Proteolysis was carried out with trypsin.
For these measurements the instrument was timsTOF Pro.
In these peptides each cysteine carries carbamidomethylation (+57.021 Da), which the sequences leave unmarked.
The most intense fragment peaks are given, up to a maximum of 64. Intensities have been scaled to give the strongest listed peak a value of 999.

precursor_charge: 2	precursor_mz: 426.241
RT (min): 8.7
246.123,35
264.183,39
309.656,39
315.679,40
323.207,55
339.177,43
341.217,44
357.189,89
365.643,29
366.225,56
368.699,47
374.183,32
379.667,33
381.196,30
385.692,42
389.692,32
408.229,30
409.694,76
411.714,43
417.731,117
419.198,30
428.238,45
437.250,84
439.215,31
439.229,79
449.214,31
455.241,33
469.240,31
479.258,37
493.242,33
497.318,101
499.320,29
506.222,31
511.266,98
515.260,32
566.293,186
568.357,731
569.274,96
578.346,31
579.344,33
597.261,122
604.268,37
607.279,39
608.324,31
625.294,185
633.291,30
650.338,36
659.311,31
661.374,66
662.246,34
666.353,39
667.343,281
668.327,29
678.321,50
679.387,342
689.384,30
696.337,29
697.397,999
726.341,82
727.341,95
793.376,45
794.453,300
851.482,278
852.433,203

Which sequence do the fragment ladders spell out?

The precursor at m/z 426.241 with charge 2+ has a neutral mass of 850.467 Da.

y series, read from the C-terminus, starting from water plus a proton (19.018):
y 341.217: +322.199 = a gap that this step does not resolve
y 497.318: +156.101 = R
y 568.357: +71.039 = A
y 697.397: +129.040 = E
y 794.453: +97.056 = P
Between the last y ion and the whole peptide (MH+): 57.02 = G

b series, reading in from the N-terminus, initial value a proton (1.007):
b 511.266: +510.259 = a gap that this step does not resolve
b 608.324: +97.058 = P
End of the b ladder to MH+ - H2O: 225.14 = a gap that could be K + P

Combined: GPEARP[225.14 Da]. These steps give only the mass of each gap.

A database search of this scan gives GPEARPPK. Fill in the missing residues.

PK accounts for the 225.14 gap (calc. 225.148).
Its calculated mass is 850.466 Da, and the precursor gives 850.467.

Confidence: 99%
Peaks accounted for:
- 323.207: y3-18
- 339.177: internal-EAR-18
- 341.217: y3
- 357.189: internal-EAR
- 417.731: p-17^2
- 493.242: b5-18
- 497.318: y4
- 511.266: b5
- 568.357: y5
- 608.324: b6
- 679.387: y6-18
- 697.397: y6
- 794.453: y7